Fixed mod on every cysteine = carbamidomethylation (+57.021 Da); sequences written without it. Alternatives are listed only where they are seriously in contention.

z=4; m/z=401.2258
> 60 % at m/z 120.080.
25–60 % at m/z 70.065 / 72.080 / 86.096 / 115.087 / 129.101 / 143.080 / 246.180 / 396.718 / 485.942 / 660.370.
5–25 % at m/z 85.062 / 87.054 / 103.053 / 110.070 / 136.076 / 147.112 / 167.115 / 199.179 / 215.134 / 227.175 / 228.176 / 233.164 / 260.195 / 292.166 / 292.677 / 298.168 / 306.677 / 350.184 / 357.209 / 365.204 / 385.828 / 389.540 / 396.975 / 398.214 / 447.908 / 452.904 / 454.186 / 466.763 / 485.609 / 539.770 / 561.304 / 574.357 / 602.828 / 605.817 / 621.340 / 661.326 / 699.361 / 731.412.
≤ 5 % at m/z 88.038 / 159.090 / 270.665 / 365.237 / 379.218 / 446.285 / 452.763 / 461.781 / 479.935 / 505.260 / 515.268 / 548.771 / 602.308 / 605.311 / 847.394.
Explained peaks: 70.065 imm. P, 72.080 imm. V, 86.096 imm. L/I, 88.038 imm. D, 110.070 imm. H, 120.080 imm. F, 129.101 y1-H2O, 136.076 imm. Y, 147.112 y1, 233.164 a2, 246.180 y2, 292.166 internal YK, 306.677 b5²⁺, 350.184 y7²⁺, 396.718 precursor-H2O⁴⁺, 398.214 b3, 447.908 y12³⁺, 452.904 b12³⁺, 485.609 y13³⁺, 505.260 y5, 602.308 y6, 602.828 y11²⁺, 621.340 b11²⁺, 699.361 y7
Suggested sequence: FIHLTYKPPSGDVK 0.90
Elemental formula: C76H116N18O20 | Mass error: +8.0 ppm | Explained intensity: 49% | Bond coverage: 10 of 13 | Precursor neutral mass: 1600.874 Da

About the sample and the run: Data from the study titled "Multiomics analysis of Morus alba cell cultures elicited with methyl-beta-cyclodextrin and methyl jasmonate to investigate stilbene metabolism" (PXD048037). The sample was prepared from Morus alba. Sample details: material: suspension culture cells; extract: total protein, phenol extraction, tryptic digest. The digesting enzyme was trypsin. Mass spectrometer: 6550 iFunnel Q-TOF LC/MS. Fragmentation method: CID.